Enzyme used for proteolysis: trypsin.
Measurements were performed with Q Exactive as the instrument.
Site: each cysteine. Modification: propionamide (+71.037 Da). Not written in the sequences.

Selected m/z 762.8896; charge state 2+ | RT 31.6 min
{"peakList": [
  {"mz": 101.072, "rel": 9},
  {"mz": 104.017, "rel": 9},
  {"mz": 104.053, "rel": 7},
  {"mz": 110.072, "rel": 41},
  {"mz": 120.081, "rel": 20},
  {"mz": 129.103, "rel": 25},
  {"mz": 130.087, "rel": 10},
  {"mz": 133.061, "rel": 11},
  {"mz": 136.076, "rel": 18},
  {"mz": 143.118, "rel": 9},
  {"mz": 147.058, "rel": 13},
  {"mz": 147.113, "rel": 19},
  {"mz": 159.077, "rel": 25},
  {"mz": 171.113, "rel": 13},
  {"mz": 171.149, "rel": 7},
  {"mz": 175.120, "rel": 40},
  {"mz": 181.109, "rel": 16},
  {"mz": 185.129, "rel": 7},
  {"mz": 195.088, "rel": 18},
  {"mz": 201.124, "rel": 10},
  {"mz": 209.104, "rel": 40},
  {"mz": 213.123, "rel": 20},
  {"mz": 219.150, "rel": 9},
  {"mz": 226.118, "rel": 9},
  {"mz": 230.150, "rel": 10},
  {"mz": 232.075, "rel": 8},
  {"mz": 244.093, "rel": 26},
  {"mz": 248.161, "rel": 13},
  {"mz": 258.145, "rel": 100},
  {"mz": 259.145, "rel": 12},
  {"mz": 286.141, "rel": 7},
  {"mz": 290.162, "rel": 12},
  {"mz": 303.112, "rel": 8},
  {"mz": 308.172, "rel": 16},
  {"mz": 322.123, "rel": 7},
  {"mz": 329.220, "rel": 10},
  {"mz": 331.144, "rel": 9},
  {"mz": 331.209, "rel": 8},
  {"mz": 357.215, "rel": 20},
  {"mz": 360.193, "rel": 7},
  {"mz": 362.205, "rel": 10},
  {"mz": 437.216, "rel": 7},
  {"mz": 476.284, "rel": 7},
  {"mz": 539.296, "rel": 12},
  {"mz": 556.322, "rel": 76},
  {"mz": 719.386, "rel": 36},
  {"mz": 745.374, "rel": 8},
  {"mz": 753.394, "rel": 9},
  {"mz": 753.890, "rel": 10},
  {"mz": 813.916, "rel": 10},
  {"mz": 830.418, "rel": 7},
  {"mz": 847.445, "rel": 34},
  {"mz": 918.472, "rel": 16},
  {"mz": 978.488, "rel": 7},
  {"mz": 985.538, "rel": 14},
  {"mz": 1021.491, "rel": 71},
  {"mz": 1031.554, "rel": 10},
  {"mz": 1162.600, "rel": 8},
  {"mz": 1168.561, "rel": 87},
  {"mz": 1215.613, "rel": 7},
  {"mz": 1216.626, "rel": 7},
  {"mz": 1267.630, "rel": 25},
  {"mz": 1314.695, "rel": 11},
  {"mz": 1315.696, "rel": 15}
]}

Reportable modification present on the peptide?
No, there is none to report.

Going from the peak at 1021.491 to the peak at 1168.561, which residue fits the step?
The separation is 147.070, consistent with phenylalanine (F) at residue mass 147.068.

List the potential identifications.
TGVVFCQYPQGVR (secure)

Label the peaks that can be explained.
175.120 (y_1) | 331.209 (y_3) | 556.322 (y_5) | 719.386 (y_6) | 360.193 (y_6++) | 847.445 (y_7) | 1021.491 (y_8) | 1168.561 (y_9) | 1267.630 (y_10) | 159.077 (b_2) | 258.145 (b_3) | 357.215 (b_4) | 539.296 (y_5-NH3) | 830.418 (y_7-NH3) | 230.150 (a_3) | 329.220 (a_4) | 226.118 (int(PQ)) | 303.112 (int(CQ)) | 322.123 (int(FC)) | 101.072 (immonium Q) | 120.081 (immonium F) | 136.076 (immonium Y)

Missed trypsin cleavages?
Count: 0.

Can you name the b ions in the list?
b2, b3 and b4.